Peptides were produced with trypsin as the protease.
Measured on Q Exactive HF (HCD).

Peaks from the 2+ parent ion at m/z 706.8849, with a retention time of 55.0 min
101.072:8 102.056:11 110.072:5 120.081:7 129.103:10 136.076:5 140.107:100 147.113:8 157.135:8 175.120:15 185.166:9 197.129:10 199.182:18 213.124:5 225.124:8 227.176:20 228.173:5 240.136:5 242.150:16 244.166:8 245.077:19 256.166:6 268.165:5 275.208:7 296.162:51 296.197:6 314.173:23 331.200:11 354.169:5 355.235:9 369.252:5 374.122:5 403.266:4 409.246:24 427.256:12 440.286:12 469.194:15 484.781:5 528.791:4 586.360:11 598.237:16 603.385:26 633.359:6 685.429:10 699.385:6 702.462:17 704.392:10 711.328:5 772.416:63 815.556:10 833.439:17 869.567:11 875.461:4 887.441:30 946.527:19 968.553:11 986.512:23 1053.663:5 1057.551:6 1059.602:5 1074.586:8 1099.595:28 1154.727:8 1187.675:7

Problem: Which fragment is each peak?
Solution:
m/z 147.113: y1
m/z 275.208: y2
m/z 403.266: y3
m/z 603.385: y5
m/z 702.462: y6
m/z 1059.602: y9
m/z 225.124: b2
m/z 354.169: b3
m/z 469.194: b4
m/z 598.237: b5
m/z 711.328: b6
m/z 129.103: y1-H2O
m/z 586.360: y5-NH3
m/z 685.429: y6-NH3
m/z 197.129: a2
m/z 101.072: imm Q
m/z 102.056: imm E

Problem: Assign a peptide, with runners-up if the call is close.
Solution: (-17.03)-QLEDELVSLQKK
Match probability: 99%